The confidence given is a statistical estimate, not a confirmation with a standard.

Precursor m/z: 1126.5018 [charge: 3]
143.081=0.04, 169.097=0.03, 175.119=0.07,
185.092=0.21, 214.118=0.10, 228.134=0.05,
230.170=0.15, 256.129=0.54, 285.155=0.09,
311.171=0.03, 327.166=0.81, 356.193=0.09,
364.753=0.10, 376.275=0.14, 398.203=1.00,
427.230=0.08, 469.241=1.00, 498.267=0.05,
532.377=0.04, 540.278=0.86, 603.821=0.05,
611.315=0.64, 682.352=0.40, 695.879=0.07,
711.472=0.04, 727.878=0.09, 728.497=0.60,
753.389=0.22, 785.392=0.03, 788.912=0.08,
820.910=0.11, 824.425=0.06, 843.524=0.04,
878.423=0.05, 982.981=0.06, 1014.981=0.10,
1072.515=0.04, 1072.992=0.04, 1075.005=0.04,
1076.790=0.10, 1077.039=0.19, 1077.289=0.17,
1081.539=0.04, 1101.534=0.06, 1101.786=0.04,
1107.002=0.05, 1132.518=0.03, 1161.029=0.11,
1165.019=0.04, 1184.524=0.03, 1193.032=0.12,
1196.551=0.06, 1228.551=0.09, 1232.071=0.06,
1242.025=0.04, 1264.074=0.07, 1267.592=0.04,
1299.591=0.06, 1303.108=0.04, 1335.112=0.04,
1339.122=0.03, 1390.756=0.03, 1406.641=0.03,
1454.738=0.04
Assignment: (+42.01)-AAAAAAAAAAAAGDS(+79.97)DSWDADTFSM(+15.99)EDPVRK(+229.16)
ID confidence: 95%
Mods: acetylation on the N-terminus, phosphorylation on S15, oxidation on M25 and a TMT 6/10/11-plex tag on K31
Chemical formula: C136[13C]4H215N37[15N]O55PS
Monoisotopic mass: 3376.4758 Da
Matched intensity: 84%
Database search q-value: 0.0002
From protein: Eukaryotic translation initiation factor 3 subunit J-B (Eif3j2, Q66JS6)
Protein positions: 2-32
Species: Mus musculus
Peak identities: 143.081 AA internal; 185.092 b2; 214.118 AAA internal; 228.134 a3; 230.170 tag ion; 256.129 b3; 285.155 AAAA internal; 327.166 b4; 364.753 y4^2+; 376.275 y1; 398.203 b5; 469.241 b6; 532.377 y2; 540.278 b7; 603.821 y8^2+; 611.315 b8; 682.352 b9; 695.879 y10-CH4SO^2+; 711.472 y4-NH3; 727.878 y10^2+; 728.497 y4; 753.389 b10; 785.392 y11^2+; 788.912 y12-CH4SO^2+; 820.910 y12^2+; 824.425 b11; 843.524 y5; 878.423 y13^2+; 982.981 y15-CH4SO^2+; 1014.981 y15^2+; 1107.002 y17-H3PO4^2+; 1193.032 y19-H3PO4^2+; 1228.551 y20-H3PO4^2+; 1242.025 y19^2+; 1264.074 y21-H3PO4^2+; 1299.591 y22-H3PO4^2+; 1335.112 y23-H3PO4^2+; 1390.756 y10-CH4SO; 1454.738 y10

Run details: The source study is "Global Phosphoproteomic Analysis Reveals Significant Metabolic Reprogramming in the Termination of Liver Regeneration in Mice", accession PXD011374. Derived from Mus musculus. Sample details: material: liver; extract: phosphopeptides (IMAC enrichment). The peptides come from proteins digested with trypsin. How were the spectra acquired? On Q Exactive Plus, using HCD.